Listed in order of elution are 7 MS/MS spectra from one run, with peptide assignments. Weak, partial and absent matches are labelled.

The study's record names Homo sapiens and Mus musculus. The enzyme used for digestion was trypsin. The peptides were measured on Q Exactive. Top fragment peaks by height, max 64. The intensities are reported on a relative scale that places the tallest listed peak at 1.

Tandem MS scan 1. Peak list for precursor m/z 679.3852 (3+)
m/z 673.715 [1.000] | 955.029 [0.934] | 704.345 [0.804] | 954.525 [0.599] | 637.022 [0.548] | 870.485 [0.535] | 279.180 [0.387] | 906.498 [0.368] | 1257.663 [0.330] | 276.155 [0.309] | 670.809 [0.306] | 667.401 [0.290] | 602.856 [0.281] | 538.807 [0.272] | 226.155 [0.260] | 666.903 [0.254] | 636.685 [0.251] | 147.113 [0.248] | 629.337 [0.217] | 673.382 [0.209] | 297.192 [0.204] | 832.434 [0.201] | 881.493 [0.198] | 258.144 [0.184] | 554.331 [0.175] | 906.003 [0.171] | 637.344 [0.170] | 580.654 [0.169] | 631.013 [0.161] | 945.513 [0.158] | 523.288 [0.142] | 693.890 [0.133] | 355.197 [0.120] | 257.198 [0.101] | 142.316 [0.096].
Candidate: KPAPEKKPAEKKPTTEEK
Confidence: 0.99
From protein: Large ribosomal subunit protein uL4 (RPL4, P36578)
Stretches of unproven order: P4-E5, P8-E10, P13-E16
Assignments: 147.113 [y1], 226.155 [b2], 257.198 [internal KK], 258.144 [y2-H2O], 276.155 [y2], 279.180 [b3-H2O], 297.192 [b3], 355.197 [internal PEK], 523.288 [b5], 538.807 [b10 2+], 554.331 [internal PAEKK], 580.654 [y15 3+], 602.856 [b11 2+], 629.337 [y11 2+], 636.685 [y17 3+], 637.022 [y17 3+ 13C], 666.903 [b12 2+], 667.401 [b12 2+ 13C], 673.382 [prec-H2O 3+], 673.715 [prec-NH3 3+], 704.345 [y6], 832.434 [y7], 870.485 [y15 2+], 906.003 [y16 2+], 906.498 [y16 2+ 13C], 945.513 [b17 2+], 954.525 [y17 2+], 955.029 [y17 2+ 13C], 1257.663 [y11]

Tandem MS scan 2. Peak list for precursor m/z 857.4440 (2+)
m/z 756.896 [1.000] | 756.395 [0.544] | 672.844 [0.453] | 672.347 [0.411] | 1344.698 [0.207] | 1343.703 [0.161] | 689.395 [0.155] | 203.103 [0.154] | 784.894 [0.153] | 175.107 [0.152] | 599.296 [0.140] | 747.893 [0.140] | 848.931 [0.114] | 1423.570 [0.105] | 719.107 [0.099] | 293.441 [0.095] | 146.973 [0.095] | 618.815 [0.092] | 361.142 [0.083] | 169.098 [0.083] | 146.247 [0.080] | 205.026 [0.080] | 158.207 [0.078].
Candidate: TTPAPVNQTDREKEK
Confidence: 0.60
Other contenders: none of these 0.40
Assignments: 175.107 [a2], 203.103 [b2], 672.347 [y11 2+], 672.844 [y11 2+ 13C], 689.395 [y5], 756.395 [y13 2+], 848.931 [prec-NH3 2+], 1343.703 [y11], 1344.698 [y11 13C]

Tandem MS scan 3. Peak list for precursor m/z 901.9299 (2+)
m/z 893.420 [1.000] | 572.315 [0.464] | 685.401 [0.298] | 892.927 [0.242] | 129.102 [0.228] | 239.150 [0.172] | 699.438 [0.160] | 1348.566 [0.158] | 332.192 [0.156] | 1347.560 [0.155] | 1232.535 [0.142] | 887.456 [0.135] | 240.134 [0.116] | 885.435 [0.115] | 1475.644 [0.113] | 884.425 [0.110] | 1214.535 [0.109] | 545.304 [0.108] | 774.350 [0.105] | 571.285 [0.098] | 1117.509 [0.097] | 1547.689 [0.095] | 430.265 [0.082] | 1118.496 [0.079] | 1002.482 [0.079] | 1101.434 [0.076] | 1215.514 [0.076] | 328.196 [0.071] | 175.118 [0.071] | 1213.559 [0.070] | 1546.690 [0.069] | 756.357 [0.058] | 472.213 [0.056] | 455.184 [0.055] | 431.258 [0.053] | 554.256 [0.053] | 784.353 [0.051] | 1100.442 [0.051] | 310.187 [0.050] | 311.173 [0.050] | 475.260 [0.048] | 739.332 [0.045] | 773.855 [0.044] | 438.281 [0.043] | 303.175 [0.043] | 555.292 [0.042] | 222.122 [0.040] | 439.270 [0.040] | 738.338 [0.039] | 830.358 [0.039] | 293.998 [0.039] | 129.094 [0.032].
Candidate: QKAKDDDDSDIPTAQR
Confidence: 0.99
Stretches of unproven order: Q1-K2, S9-D10, T13-A14
Assignments: 175.118 [y1], 239.150 [b2-H2O], 240.134 [b2-NH3], 303.175 [y2], 310.187 [b3-H2O], 311.173 [b3-NH3], 328.196 [b3], 438.281 [b4-H2O], 439.270 [b4-NH3], 475.260 [y4], 555.292 [y5-NH3], 572.315 [y5], 685.401 [y6], 738.338 [y13 2+], 773.855 [y14 2+], 784.353 [b7-NH3], 887.456 [y8], 892.927 [prec-H2O 2+], 893.420 [prec-NH3 2+], 1002.482 [y9], 1100.442 [b10-H2O], 1101.434 [b10-NH3], 1117.509 [y10], 1215.514 [y11-NH3], 1232.535 [y11], 1347.560 [y12], 1348.566 [y12 13C], 1475.644 [y13], 1546.690 [y14], 1547.689 [y14 13C]

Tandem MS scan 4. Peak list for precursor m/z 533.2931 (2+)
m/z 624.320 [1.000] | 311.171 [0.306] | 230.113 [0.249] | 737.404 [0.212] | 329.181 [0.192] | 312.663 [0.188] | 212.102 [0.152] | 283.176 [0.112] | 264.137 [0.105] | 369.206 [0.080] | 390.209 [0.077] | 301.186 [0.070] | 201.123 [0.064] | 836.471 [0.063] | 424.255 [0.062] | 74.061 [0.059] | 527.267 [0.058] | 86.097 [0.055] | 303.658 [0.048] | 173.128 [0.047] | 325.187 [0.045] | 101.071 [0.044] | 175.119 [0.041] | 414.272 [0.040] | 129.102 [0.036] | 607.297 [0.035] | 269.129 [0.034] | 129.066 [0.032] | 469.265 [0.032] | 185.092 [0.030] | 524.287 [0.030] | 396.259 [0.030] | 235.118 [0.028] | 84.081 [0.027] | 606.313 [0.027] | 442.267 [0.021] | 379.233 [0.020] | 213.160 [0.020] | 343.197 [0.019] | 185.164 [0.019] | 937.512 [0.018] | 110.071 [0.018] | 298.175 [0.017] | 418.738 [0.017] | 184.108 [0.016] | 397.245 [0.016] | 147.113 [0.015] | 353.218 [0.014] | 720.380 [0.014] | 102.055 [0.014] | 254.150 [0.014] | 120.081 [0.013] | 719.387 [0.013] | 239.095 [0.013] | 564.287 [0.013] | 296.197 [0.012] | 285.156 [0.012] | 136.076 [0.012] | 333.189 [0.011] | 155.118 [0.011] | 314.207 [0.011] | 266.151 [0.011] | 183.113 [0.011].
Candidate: QTVYVRSGR
Confidence: 0.70
Other contenders: none of these 0.30
Assignments: 74.061 [T immonium], 101.071 [a1], 136.076 [Y immonium], 175.119 [y1], 212.102 [b2-H2O], 230.113 [b2], 301.186 [a3], 311.171 [b3-H2O], 329.181 [b3], 369.206 [y6 2+], 418.738 [y7 2+], 469.265 [y8 2+], 524.287 [prec-H2O 2+], 719.387 [y6-H2O], 720.380 [y6-NH3], 737.404 [y6], 836.471 [y7], 937.512 [y8]

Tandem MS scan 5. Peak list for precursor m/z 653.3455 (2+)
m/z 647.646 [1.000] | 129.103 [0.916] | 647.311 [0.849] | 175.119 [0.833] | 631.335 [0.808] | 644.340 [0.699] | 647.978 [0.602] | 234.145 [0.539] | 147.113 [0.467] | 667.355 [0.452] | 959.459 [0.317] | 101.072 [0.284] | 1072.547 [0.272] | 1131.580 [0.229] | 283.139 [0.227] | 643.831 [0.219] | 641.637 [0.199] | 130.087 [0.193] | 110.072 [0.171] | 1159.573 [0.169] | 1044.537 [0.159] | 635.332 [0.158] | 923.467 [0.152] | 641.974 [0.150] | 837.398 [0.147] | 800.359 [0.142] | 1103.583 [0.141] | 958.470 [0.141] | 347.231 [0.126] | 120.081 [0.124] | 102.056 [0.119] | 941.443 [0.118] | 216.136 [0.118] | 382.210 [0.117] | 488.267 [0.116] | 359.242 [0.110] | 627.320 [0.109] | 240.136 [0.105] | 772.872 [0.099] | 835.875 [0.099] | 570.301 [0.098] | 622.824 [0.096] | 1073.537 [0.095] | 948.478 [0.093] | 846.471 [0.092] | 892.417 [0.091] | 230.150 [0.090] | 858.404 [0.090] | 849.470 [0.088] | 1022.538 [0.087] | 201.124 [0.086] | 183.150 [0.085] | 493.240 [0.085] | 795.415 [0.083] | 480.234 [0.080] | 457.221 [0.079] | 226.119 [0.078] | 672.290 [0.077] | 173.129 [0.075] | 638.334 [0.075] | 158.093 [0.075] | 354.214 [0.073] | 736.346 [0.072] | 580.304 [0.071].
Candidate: GRNEGLSSGTLSK
Confidence: 0.90
Stretches of unproven order: G1-E4, G5-L6, S7-G9
Assignments: 102.056 [E immonium], 129.103 [y1-H2O], 130.087 [y1-NH3], 147.113 [y1], 216.136 [y2-H2O], 234.145 [y2], 347.231 [y3], 457.221 [b4], 480.234 [b10 2+], 488.267 [y5-NH3], 627.320 [b6], 644.340 [prec-H2O 2+], 849.470 [y9], 858.404 [b9], 941.443 [b10-H2O], 959.459 [b10], 1072.547 [b11], 1131.580 [a12], 1159.573 [b12]

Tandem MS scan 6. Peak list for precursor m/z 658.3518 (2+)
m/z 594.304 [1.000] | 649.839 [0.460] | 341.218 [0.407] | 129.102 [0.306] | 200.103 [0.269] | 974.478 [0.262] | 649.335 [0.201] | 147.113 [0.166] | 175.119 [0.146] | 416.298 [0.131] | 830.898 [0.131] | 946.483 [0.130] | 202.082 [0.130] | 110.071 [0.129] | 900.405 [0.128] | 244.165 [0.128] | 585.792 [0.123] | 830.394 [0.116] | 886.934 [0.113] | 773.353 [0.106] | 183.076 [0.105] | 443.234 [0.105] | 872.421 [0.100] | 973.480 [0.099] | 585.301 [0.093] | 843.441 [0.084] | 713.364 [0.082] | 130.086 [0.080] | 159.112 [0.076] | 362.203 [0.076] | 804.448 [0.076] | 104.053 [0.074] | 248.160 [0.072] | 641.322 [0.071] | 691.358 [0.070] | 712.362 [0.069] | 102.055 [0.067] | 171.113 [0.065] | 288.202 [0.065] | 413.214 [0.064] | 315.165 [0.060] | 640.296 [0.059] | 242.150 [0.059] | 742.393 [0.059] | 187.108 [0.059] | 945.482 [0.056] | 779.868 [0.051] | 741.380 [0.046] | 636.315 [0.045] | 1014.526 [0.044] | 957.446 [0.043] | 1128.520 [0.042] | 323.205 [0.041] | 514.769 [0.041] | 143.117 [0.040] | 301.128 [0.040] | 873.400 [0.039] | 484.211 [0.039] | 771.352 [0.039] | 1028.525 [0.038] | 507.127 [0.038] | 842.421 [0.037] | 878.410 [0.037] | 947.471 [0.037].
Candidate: TVTWPEEGKLR
Confidence: 0.55
Other contenders: none of these 0.45
Assignments: 102.055 [E immonium], 175.119 [y1], 288.202 [y2], 416.298 [y3], 585.301 [b5], 649.839 [prec-NH3 2+], 900.405 [b8], 1014.526 [y8]

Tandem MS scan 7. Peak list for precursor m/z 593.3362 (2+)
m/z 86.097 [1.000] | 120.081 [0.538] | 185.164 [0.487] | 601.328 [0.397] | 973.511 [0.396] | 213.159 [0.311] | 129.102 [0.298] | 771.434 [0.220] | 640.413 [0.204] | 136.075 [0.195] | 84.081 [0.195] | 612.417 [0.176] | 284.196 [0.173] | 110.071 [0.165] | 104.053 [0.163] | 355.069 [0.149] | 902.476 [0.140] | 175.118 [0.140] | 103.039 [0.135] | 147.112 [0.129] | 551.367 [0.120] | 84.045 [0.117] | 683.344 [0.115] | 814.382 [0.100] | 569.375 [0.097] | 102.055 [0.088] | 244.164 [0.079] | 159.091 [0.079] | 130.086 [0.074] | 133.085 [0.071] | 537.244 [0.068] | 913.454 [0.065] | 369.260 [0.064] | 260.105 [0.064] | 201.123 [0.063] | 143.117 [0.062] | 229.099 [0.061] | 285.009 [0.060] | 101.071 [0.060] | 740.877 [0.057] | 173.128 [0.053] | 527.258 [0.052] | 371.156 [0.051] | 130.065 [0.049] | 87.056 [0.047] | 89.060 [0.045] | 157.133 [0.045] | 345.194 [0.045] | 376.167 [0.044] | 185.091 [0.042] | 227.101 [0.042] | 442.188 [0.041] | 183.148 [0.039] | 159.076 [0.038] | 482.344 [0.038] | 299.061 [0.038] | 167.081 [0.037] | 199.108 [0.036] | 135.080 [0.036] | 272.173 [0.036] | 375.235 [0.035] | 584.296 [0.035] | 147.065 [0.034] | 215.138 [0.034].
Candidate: LVAMGIPESLR
Confidence: 0.99
Stretches of unproven order: L1-V2, G5-I6, P7-E8, S9-L10
Assignments: 84.045 [E-H2O immonium], 86.097 [L/I immonium], 102.055 [E immonium], 104.053 [M immonium], 173.128 [internal SL-CO], 175.118 [y1], 185.164 [a2], 199.108 [internal PE-CO], 201.123 [internal SL], 213.159 [b2], 227.101 [internal PE], 260.105 [internal AMG], 284.196 [b3], 375.235 [y3], 584.296 [y5-NH3], 601.328 [y5], 771.434 [y7], 902.476 [y8], 973.511 [y9]